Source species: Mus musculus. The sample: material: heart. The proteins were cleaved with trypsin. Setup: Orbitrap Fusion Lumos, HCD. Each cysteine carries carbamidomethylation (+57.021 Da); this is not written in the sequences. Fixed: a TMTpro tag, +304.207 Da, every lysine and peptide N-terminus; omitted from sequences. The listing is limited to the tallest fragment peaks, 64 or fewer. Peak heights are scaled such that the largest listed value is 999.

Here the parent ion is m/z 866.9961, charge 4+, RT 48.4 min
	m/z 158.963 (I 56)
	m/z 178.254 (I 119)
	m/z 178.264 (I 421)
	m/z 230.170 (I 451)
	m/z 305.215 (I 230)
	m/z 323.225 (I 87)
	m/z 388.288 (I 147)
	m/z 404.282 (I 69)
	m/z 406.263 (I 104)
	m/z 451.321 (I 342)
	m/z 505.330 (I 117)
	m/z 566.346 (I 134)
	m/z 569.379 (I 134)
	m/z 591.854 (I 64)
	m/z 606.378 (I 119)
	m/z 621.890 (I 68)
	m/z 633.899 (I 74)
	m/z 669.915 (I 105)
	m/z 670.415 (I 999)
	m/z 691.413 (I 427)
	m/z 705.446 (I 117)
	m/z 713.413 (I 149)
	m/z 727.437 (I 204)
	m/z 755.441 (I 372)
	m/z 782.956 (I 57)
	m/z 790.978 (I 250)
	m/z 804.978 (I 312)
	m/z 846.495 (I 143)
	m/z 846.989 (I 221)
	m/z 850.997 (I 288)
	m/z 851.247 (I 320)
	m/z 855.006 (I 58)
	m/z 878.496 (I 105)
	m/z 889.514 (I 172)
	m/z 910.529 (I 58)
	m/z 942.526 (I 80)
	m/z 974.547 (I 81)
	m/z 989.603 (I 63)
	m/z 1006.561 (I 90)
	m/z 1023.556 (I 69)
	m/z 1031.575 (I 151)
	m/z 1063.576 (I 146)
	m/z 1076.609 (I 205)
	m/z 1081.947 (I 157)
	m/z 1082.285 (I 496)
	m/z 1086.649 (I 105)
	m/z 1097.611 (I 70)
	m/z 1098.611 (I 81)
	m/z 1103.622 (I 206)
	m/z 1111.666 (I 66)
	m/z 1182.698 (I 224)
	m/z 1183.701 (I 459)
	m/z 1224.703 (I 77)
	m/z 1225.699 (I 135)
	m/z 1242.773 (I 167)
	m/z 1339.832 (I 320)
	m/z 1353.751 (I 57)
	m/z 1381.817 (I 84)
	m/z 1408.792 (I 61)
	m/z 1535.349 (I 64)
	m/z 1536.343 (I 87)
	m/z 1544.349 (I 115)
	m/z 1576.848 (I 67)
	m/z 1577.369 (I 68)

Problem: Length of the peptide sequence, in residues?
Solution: 19 residues in total.

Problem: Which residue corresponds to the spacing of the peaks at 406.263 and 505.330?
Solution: The gap is 99.067, which matches valine (V), residue mass 99.068.

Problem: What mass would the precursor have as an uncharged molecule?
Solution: 3463.955 Da [(m/z − 1.00728) × 4].

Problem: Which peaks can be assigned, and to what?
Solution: 451.321 is y1 | 566.346 is y2 | 713.413 is y3 | 1242.773 is y5 | 621.890 is y5 2+ | 1339.832 is y6 | 670.415 is y6 2+ | 727.437 is y7 2+ | 406.263 is b1 | 505.330 is b2 | 606.378 is b3 | 705.446 is b4 | 569.379 is b5 2+ | 633.899 is b6 2+ | 1381.817 is b7 | 691.413 is b7 2+ | 755.441 is b8 2+ | 804.978 is b9 2+ | 878.496 is b10 2+ | 942.526 is b11 2+ | 1006.561 is b12 2+ | 1063.576 is b13 2+ | 782.956 is y8-NH3 2+ | 846.495 is y9-H2O 2+ | 846.989 is y9-NH3 2+ | 850.997 is prec-CH4SO 4+ | 889.514 is internal PPKFD | 305.215 is intact tag | 851.247 is prec-CH4SO 4+ 13C

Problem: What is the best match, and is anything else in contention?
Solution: TVTVKEDQVM(+15.99)QQNPPKFDK
Certainty: 0.99

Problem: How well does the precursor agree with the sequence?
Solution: By calculation the m/z is 866.9946, which means an error of +1.8 ppm.

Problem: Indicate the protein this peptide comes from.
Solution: Myosin-7 (Myh7, Q91Z83), residues 68 to 86.

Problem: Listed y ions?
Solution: y1, y2, y3, y5, y6 and y7.